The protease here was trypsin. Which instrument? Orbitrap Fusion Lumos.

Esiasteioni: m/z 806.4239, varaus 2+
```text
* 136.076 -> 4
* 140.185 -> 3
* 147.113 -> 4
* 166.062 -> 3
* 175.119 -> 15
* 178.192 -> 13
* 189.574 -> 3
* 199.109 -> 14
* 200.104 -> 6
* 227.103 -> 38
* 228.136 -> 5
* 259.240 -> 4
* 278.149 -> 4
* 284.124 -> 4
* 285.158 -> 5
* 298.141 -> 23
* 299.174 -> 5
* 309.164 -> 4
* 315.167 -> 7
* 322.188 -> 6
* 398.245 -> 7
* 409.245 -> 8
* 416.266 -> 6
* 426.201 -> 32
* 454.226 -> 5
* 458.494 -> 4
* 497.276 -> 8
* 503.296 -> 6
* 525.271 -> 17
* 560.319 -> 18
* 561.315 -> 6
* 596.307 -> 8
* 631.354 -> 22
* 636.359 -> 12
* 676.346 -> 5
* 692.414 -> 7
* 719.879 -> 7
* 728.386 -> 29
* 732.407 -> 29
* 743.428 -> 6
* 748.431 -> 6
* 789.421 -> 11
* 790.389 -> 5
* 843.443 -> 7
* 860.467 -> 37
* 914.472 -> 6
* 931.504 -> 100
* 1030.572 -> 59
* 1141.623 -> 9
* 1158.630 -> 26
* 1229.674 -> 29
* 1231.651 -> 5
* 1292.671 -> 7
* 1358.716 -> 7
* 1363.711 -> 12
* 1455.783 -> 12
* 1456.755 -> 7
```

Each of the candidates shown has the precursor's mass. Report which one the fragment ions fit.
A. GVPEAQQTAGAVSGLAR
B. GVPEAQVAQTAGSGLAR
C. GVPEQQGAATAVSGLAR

Choose B, GVPEAQVAQTAGSGLAR.

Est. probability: 99%
Peak identities: 175.12: y1 | 199.11: PE-CO internal | 200.10: AQ internal | 227.10: PE internal | 228.14: QV internal | 298.14: PEA internal | 299.17: AQV internal | 315.17: GSGL internal | 416.27: y4 | 426.20: PEAQ internal | 503.30: y5 | 525.27: PEAQV internal | 560.32: y6 | 596.31: PEAQVA internal | 631.35: y7 | 719.88: y15-NH3++ | 728.39: y15++ | 732.41: y8 | 843.44: y9-NH3 | 860.47: y9 | 914.47: y10-NH3 | 931.50: y10 | 1030.57: y11 | 1158.63: y12 | 1229.67: y13 | 1358.72: y14 | 1455.78: y15